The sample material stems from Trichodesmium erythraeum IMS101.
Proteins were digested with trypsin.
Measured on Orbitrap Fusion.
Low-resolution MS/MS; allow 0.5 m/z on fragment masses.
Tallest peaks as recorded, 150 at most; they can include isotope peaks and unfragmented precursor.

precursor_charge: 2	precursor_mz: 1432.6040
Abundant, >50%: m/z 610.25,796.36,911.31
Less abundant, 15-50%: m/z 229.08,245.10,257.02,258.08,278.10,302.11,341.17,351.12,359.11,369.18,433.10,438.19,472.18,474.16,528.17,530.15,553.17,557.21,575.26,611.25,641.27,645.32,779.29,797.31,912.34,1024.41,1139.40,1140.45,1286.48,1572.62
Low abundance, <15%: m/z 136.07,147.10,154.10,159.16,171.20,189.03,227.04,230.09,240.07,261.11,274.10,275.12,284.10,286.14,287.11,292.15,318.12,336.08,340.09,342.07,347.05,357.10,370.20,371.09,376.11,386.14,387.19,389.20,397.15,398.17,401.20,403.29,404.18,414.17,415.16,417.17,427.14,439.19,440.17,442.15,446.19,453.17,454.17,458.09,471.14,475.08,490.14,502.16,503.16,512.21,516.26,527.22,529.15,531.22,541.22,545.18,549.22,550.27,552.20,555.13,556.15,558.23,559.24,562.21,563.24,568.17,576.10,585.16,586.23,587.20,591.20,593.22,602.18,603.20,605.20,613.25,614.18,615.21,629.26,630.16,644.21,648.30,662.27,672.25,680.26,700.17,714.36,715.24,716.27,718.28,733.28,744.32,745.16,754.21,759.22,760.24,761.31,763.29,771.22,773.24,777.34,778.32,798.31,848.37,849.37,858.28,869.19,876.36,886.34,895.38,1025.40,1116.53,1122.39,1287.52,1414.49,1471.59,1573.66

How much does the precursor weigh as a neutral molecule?
Subtract 1.00728 from the m/z and multiply the result by 2: 2863.193 Da.

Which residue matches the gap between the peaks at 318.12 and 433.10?
The residue matching the gap of 114.98 is aspartate (D), residue mass 115.03.

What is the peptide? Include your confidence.
GMEDGIDEGMSAVTGQFDIDWGDYQK [very strong, 99%]

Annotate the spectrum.
- 136.07: Y immonium
- 147.10: y1
- 159.16: W immonium
- 189.03: b2
- 258.08: y2-NH3
- 275.12: y2
- 318.12: b3
- 415.16: b4-H2O
- 433.10: b4
- 438.19: y3
- 439.19: y3+i
- 472.18: b5-H2O
- 490.14: b5
- 553.17: y4
- 575.26: a6
- 585.16: b6-H2O
- 593.22: y5-NH3
- 603.20: b6
- 610.25: y5
- 611.25: y5+i
- 700.17: b7-H2O
- 718.28: b7
- 779.29: y6-NH3
- 796.36: y6
- 797.31: y6+i
- 876.36: a9
- 886.34: b9-H2O
- 911.31: y7
- 912.34: y7+i
- 1024.41: y8
- 1025.40: y8+i
- 1122.39: b11
- 1139.40: y9
- 1140.45: y9+i
- 1286.48: y10
- 1287.52: y10+i
- 1414.49: y11
- 1471.59: y12
- 1572.62: y13
- 1573.66: y13+i

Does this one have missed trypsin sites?
Missed cleavages: none.

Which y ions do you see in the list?
y1, y2, y3, y4, y5, y6, y7, y8, y9, y10, y11, y12 and y13.

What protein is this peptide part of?
Ferredoxin--NADP reductase (Tery_3658, Q10YF4), residues 367 to 392.